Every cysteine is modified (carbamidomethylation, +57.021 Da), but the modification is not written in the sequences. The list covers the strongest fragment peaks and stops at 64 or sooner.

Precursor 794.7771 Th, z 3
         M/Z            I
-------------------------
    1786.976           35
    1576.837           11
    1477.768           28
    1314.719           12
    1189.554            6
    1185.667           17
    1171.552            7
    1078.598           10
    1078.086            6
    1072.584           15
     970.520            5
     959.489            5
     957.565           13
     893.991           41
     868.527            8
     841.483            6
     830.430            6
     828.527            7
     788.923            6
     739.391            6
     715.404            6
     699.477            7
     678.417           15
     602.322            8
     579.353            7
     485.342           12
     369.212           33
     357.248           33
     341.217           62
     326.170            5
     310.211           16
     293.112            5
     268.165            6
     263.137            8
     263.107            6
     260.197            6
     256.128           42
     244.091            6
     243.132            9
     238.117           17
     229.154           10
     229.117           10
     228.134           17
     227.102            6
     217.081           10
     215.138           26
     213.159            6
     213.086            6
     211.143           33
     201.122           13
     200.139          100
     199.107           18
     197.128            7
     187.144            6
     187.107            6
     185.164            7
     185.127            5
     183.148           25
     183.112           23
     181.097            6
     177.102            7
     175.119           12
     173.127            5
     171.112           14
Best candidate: NIPTGIPLVYELDEETLKPLK
Assignment confidence: high
Theoretical neutral mass: 2381.3094 Da
Error: +0.0 ppm
Precursor neutral mass: 2381.309 Da
Termini: one end was not made by the enzyme
Explained peaks: [(171.112, "int. GI"), (181.097, "int. PT-H2O"), (183.148, "int. IP-CO"), (185.164, "int. LV-CO"), (187.144, "int. TL-CO"), (197.128, "int. TL-H2O"), (199.107, "int. PT"), (200.139, "a2"), (201.122, "int. LD-CO"), (211.143, "int. IP"), (213.159, "int. LV"), (215.138, "int. TL"), (228.134, "b2"), (229.117, "int. LD"), (238.117, "int. PTG-H2O"), (243.132, "int. EL"), (256.128, "int. PTG"), (260.197, "y2"), (263.137, "int. VY"), (268.165, "int. GIP"), (293.112, "int. YE"), (310.211, "int. PLV"), (357.248, "y3"), (369.212, "int. IPTG"), (485.342, "y4"), (699.477, "y6"), (715.404, "int. PLVYEL"), (739.391, "y12 2+"), (788.923, "y13 2+"), (893.991, "y15 2+"), (957.565, "y8"), (1072.584, "y9"), (1078.086, "y19 2+"), (1185.667, "y10"), (1314.719, "y11"), (1477.768, "y12"), (1576.837, "y13"), (1786.976, "y15")]

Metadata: Cleaved with trypsin. Acquired on Q Exactive Plus with HCD.